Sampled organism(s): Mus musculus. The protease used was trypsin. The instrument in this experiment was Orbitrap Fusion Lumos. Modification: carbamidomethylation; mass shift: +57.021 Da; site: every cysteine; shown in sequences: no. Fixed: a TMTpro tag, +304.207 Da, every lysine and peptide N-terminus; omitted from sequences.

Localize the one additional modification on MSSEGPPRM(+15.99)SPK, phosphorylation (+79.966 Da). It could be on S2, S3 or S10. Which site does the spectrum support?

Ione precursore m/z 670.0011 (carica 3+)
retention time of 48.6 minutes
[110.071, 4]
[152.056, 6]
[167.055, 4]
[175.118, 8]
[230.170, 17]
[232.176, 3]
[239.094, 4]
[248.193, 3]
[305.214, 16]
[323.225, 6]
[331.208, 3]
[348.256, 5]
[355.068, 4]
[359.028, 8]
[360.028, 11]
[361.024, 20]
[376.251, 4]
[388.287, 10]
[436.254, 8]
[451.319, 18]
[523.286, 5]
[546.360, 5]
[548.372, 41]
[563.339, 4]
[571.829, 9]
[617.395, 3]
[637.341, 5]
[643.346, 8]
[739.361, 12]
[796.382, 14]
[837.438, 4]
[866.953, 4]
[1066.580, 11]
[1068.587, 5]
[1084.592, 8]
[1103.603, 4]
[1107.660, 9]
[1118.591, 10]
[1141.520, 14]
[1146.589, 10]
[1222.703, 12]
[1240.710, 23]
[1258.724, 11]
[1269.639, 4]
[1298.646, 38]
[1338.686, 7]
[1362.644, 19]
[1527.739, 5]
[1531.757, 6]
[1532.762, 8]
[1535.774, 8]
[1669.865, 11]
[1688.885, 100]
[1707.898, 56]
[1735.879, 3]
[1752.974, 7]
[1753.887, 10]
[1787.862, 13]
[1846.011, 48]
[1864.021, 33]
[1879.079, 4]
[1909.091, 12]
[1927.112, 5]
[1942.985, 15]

The modification is placed on S10, which gives MSSEGPPRM(+15.99)S(+79.97)PK. S10 fits b4 at 739.361, b5 at 796.382 and b8 at 1146.589; the alternative, S3, fails to. With the modification on S10 there is a fit to b4 at 739.361, b5 at 796.382 and b8 at 1146.589; with it on S2 there is not.

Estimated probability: 99%
Assignments: 305.214 (whole tag), 436.254 (b1), 451.319 (y1), 523.286 (b2), 548.372 (y2), 617.395 (y3-H3PO4), 637.341 (prec-H3PO4+++), 739.361 (b4), 796.382 (b5), 1118.591 (a8), 1146.589 (b8), 1269.639 (y8), 1362.644 (b10-H3PO4)